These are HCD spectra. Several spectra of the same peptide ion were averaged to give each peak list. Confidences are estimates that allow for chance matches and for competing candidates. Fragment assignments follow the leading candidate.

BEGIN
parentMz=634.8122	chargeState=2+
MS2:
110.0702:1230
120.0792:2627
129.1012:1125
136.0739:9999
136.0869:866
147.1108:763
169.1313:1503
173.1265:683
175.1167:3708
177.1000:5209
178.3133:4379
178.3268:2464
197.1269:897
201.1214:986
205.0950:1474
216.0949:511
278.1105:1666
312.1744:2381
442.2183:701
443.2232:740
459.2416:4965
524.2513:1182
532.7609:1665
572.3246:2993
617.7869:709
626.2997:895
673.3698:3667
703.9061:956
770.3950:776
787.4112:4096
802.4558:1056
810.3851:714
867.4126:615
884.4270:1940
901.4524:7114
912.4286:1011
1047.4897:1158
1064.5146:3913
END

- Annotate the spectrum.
  136.07: imm Y
901.45: y7+
177.10: a2+
459.24: y3+
787.41: y6+
1064.51: y8+
175.12: y1+
673.37: y5+
572.32: y4+
120.08: imm F
312.17: y2+
884.43: y7-NH3+
278.11: internal YN
532.76: y8++
205.10: b2+
110.07: imm H
524.25: y8-NH3++
1047.49: y8-NH3+
443.22: internal NNTI
442.22: y3-NH3+
216.09: internal NT

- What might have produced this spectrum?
    GFYNNTIFHR (0.99)

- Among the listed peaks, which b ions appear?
  b2.

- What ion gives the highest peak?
  The annotation at m/z 136.0739 is imm Y, which stands for the immonium ion of tyrosine.